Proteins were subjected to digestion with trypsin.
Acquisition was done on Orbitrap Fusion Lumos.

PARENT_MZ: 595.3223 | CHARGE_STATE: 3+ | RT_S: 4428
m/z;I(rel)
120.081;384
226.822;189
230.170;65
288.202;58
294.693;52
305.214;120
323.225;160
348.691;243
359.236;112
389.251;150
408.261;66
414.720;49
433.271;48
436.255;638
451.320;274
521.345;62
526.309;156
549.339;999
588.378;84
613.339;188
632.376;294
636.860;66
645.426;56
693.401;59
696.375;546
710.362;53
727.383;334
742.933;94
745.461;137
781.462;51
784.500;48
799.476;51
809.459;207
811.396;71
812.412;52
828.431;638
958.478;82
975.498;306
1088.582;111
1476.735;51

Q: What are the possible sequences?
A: (tmtpro)-MIM(ox)LFTNSHTIR (firm, 99%)

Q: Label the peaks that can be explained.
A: immonium F 120.08, y2 288.20, cleaved tag 305.21, y3 389.25, a1 408.26, y7(2+) 414.72, b1 436.26, a2 521.35, y4 526.31, b2 549.34, y5 613.34, b3-CH4SO 632.38, b3 696.38, y6-NH3 710.36, y6 727.38, b4-CH4SO 745.46, a4 781.46, b4 809.46, y7-NH3 811.40, y7 828.43, y8-NH3 958.48, y8 975.50, y9 1088.58

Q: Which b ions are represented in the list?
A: b1, b2, b3 and b4.

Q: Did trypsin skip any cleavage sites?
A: It has none.